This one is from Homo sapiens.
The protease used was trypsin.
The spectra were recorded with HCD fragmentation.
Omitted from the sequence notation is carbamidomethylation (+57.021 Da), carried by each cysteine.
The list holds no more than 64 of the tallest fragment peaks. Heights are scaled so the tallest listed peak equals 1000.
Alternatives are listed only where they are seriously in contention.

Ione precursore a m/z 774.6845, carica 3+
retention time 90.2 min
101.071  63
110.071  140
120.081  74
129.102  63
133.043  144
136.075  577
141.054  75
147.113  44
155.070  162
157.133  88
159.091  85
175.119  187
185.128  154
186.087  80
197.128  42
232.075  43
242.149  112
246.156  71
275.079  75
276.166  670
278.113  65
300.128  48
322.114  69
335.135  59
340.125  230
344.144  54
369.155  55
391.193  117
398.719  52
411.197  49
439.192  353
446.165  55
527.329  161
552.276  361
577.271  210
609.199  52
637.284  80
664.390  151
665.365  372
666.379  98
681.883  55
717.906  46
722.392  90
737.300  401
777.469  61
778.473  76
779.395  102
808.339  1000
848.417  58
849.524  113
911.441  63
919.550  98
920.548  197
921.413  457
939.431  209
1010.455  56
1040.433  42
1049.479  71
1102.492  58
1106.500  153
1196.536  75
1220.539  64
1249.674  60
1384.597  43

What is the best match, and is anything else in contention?
DSHVLLGGCYNGQIACWDTR
How sure: confident, 99%
Also possible: n/a

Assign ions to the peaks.
imm(Q) = 101.071 | imm(H) = 110.071 | imm(C(cam)) = 133.043 | imm(Y) = 136.075 | imm(W) = 159.091 | y_1 = 175.119 | GQ internal = 186.087 | AC internal = 232.075 | QI internal = 242.149 | GGC internal = 275.079 | y_2 = 276.166 | YN internal = 278.113 | NGQ internal = 300.128 | b_3-H2O = 322.114 | YNG internal = 335.135 | b_3 = 340.125 | y_5²⁺ = 369.155 | y_3 = 391.193 | a_4 = 411.197 | b_4 = 439.192 | b_5 = 552.276 | y_4 = 577.271 | b_12²⁺ = 637.284 | b_6 = 665.365 | y_5 = 737.300 | b_8 = 779.395 | y_6 = 808.339 | a_9 = 911.441 | y_7 = 921.413 | b_9 = 939.431 | y_8 = 1049.479 | b_10 = 1102.492 | y_9 = 1106.500 | y_10 = 1220.539 | b_13-NH3 = 1384.597
Likely co-fragmented peptide: LALDDVAALHGPVVR, charge 2, m/z 773.44; its peaks: b_2 = 185.128 | y_5 = 527.329 | y_6 = 664.390 | y_7 = 777.469 | y_9 = 919.550